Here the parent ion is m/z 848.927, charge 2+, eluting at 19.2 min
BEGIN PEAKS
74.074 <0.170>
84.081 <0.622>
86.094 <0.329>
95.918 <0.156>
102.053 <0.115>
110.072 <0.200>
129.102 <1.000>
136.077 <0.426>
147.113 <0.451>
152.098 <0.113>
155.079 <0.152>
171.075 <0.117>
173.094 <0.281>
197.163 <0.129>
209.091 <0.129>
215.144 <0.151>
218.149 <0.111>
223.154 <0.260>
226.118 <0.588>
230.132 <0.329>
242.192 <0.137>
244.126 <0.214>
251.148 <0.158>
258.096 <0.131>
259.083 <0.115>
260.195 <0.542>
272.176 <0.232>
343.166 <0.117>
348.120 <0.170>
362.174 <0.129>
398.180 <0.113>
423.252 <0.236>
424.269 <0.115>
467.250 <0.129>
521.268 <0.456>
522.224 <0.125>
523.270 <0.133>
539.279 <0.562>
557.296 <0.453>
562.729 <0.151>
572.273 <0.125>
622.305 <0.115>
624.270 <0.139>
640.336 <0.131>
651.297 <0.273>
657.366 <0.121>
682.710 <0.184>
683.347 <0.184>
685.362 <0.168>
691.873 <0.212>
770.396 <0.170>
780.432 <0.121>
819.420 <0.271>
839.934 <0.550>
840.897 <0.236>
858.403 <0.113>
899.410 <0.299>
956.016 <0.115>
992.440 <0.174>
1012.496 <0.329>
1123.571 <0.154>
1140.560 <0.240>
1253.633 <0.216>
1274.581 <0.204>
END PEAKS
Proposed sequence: EADKLQLESMEYLK
Chance of being right: 99%
Chemical formula: C74H121N17O26S
Backbone bonds with an ion: 9 of 13
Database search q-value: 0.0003
Source protein: Tektin (408558, A0A7M7R6A2)
Annotated peaks: 84.081: immonium K-NH3 | 86.094: immonium L/I | 102.053: a1 | 129.102: y1-H2O | 136.077: immonium Y | 147.113: y1 | 173.094: a2 | 260.195: y2 | 348.120: internal ESM | 423.252: y3 | 539.279: b5-H2O | 557.296: b5 | 683.347: y5 | 685.362: b6 | 770.396: y6 | 780.432: b7-H2O | 839.934: precursor-H2O(2+) | 899.410: y7 | 1012.496: y8 | 1123.571: y9-NH3 | 1140.560: y9 | 1253.633: y10 | 1274.581: b11

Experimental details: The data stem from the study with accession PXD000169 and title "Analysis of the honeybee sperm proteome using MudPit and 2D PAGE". Sample organism: Apis mellifera. Recorded for this sample: material: sperm; time: adult male, 2-3 weeks after emergence; method: MudPIT, strong cation exchange then C18, Agilent QTOF. The digesting enzyme was trypsin.